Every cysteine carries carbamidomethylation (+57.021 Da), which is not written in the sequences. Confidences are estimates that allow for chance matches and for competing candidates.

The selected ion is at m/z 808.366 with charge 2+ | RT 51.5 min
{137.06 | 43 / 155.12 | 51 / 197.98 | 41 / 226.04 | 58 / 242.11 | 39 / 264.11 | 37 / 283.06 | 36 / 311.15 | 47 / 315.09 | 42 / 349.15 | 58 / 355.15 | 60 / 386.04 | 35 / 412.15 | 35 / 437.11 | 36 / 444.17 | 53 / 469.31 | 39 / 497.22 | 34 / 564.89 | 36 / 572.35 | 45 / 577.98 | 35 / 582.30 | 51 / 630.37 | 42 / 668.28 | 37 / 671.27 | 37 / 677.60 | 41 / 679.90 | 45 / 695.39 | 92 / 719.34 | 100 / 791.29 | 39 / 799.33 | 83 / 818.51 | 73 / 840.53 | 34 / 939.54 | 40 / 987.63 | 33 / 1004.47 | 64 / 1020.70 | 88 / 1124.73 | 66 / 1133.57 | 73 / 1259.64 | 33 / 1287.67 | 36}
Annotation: 155.12: y1 +K(+8.01) | 315.09: y2 +C | 444.17: y3 +E | 572.35: y4 +Q | 719.34: y5 +F | 818.51: y6 +V | 1004.47: y7 +W | 1133.57: y8 +E | 679.90: y10^2 +PQ | 355.15: b4 | 137.06: y1-H2O | 799.33: prec-H2O^2
Possible sequences:
1. AEGPQEWVFQECK(+8.01): confident, 99%
PTMs: a heavy SILAC label on K13
Formula: C65[13C]6H102N16[15N]2O23S
Backbone bonds with an ion: 10 of 12
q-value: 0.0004
Protein match: Insulin-degrading enzyme (IDE, P14735)
Measured neutral mass: 1614.717 Da
Order not fixed by the main ion series: A1-G3

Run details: The sample comes from Homo sapiens. SILAC-labelled HEK293 Flp-In T-REx cells, siRNA knockdown for 72 h, equal lysate amounts mixed, urea lysis, reduction/alkylation, tryptic in-solution digestion; Vanquish Neo UHPLC coupled to Orbitrap Ascend Tribrid. Recorded for this sample: strain: HEK293 Flp-In T-REx; material: whole cell lysate; medium: SILAC DMEM high glucose with 10% dialyzed FBS; time: 72 h after siRNA transfection; silac mix: TRABD siRNA versus non-targeting siRNA. The digest was prepared with trypsin. Instrument: Orbitrap Ascend, HCD. Fragment tolerance: 0.5 m/z.